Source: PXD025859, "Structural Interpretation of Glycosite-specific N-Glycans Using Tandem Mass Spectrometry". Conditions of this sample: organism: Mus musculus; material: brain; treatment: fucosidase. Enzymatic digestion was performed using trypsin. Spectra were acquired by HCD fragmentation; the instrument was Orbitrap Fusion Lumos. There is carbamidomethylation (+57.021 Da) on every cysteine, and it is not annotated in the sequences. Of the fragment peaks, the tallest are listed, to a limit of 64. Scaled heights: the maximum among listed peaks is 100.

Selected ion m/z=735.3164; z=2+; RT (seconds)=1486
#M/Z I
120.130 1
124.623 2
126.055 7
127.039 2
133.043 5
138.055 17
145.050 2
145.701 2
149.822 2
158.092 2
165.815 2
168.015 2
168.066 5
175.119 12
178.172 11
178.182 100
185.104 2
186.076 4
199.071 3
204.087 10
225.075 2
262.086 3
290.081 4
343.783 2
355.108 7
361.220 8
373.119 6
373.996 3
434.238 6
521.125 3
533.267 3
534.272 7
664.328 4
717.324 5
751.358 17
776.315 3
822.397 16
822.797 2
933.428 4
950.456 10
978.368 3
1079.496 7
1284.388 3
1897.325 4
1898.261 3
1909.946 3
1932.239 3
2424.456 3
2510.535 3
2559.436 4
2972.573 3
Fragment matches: {"imm. C(cam)": 133.043, "y1-17": 158.092, "y1": 175.119, "b3-18": 373.119, "y4": 434.238, "y6": 664.328, "y7": 751.358, "y8": 822.397, "y9-17": 933.428, "y9": 950.456, "y10": 1079.496}
Likeliest peptide: ETCEQASTESATR
Confidence: 99%
Modified residues: only the fixed ones
Molecular formula: C55H92N18O27S
Precursor mass error: +5.6 ppm
Share of listed intensity explained: 26%
Bond coverage: 7 of 12
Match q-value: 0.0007
Protein match: DDB1- and CUL4-associated factor 6 (Dcaf6, Q9DC22)
Protein positions: 600-612
Taxon: Mus musculus
Observed mass: 1468.618 Da